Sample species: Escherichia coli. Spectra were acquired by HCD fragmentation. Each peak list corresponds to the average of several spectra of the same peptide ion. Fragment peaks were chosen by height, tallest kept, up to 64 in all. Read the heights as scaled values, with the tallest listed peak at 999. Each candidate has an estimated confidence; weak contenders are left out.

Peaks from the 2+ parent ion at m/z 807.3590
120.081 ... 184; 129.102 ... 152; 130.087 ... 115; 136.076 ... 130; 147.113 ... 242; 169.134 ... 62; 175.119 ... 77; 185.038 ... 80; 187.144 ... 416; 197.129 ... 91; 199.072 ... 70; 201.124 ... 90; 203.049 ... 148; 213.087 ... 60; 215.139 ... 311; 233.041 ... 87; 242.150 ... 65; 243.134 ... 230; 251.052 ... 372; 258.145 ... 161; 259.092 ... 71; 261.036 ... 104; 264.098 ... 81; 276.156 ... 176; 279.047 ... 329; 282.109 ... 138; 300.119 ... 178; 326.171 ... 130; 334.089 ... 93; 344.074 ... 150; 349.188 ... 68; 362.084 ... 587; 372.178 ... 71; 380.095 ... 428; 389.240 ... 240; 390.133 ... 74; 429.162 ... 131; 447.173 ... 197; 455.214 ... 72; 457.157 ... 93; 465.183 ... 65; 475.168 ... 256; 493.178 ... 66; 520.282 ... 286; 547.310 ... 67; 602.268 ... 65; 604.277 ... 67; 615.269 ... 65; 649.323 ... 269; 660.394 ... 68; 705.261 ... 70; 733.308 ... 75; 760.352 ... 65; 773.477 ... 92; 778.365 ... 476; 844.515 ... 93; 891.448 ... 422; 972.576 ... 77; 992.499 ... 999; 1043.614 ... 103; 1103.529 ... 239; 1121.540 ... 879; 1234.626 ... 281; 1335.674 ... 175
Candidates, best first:
#1 EC[Methylthio]TLETLEEMLEK - 0.99
Modified residues: methylthio (MMTS) blocking on C2 | Molecular formula: C66H112N14O26S3 | Explained intensity: 73% | Source protein: DNA-binding protein H-NS (hns, P0ACF8) | Taxon: Escherichia coli | Residues the ladder does not order: E1-C2
Ion assignments:
  147.113 y1
  276.156 y2
  389.240 y3
  520.282 y4
  649.323 y5
  778.365 y6
  891.448 y7
  992.499 y8
  1121.540 y9
  1234.626 y10
  1335.674 y11
  279.047 b2
  380.095 b3
  493.178 b4
  129.102 y1-H2O
  130.087 y1-NH3
  258.145 y2-H2O
  760.352 y6-H2O
  1103.529 y9-H2O
  261.036 b2-H2O
  362.084 b3-H2O
  475.168 b4-H2O
  705.261 b6-H2O
  251.052 a2
  465.183 a4
  187.144 int TL-CO
  197.129 int TL-H2O
  215.139 int TL
  243.134 int LE
  259.092 int EE
  372.178 int LEE
  390.133 int EEM